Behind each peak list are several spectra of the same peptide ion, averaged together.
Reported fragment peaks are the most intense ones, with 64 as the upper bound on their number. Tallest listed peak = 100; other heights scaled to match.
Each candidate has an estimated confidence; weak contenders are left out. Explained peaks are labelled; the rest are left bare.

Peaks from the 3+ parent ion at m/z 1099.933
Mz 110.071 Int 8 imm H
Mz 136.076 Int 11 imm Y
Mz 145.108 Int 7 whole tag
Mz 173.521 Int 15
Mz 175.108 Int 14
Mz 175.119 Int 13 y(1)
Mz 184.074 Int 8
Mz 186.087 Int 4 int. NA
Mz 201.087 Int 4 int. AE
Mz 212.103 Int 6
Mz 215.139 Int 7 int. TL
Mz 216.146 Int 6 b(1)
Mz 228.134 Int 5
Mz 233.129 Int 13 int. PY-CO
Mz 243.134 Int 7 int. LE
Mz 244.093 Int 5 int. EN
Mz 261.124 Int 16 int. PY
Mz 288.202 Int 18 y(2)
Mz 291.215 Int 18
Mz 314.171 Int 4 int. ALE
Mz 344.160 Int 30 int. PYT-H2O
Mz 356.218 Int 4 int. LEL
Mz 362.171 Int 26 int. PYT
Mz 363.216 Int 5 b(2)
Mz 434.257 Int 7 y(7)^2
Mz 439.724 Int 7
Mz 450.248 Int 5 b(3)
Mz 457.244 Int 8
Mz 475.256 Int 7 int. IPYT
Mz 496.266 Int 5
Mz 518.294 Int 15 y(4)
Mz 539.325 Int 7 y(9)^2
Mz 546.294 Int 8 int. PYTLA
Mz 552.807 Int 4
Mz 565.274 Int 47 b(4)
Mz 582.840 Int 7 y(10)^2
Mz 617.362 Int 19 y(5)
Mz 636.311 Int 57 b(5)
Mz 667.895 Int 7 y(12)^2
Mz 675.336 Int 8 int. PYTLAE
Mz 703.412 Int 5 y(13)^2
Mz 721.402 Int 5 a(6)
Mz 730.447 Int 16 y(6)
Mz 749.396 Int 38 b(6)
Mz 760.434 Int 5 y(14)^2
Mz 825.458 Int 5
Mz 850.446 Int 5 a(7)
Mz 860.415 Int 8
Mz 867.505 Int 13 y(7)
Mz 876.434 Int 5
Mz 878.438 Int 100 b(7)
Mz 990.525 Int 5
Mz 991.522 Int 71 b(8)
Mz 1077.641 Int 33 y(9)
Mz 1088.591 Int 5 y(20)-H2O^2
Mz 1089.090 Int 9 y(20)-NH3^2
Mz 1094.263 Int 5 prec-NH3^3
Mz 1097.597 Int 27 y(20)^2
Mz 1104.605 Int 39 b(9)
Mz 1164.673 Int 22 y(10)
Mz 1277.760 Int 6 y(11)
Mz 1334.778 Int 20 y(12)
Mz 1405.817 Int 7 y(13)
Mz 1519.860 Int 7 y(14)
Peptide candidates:
#1 [iTRAQ4plex]-AFSDALELIPYTLAENAGLSPLHIVTELR [almost certain]
Modifications: an iTRAQ 4-plex tag on the N-terminus | Chemical formula: C148[13C]3H241N36[15N]O45 | Explained intensity: 88%

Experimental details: Species sampled: Plasmodium falciparum. Fragmentation | HCD.